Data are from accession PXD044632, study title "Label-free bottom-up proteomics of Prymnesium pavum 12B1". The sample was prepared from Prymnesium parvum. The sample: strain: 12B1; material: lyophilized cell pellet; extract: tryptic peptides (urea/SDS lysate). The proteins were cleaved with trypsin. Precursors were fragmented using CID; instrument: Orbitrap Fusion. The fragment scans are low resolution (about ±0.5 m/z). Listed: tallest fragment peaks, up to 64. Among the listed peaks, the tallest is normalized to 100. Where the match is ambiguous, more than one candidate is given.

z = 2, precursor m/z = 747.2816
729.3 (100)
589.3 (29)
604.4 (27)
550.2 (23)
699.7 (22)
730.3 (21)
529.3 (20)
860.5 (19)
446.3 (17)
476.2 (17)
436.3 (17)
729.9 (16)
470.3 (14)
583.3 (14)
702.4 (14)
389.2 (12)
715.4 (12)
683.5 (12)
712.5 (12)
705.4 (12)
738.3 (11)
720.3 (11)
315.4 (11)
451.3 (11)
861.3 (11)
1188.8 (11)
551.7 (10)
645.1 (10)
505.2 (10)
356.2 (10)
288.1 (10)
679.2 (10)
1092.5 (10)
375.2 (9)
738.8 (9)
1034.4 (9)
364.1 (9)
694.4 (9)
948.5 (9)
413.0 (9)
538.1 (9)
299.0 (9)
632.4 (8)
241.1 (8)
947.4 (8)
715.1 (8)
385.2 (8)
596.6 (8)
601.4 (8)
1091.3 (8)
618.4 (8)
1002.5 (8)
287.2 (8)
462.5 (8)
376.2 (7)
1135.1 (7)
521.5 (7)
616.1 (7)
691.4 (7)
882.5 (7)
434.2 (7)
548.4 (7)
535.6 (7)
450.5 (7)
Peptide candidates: {"GETDGSSYM[+15.9949]NGGM[+15.9949]R": "firm"}
Calculated monoisotopic mass: 1492.5559 Da
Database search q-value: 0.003
Source protein: GS catalytic domain-containing protein (AB1Y20_016737, A0AB34IBY2)
Ion assignments: 436.3 y_4, 550.2 y_5 +N, 860.5 y_7 +YM[+15.9949], 947.4 y_8 +S, 1034.4 y_9 +S, 1091.3 y_10 +G, 288.1 b_3 +GET, 385.2 b_4-18, 529.3 b_6-18, 375.2 a_4, 738.3 parent-18^2+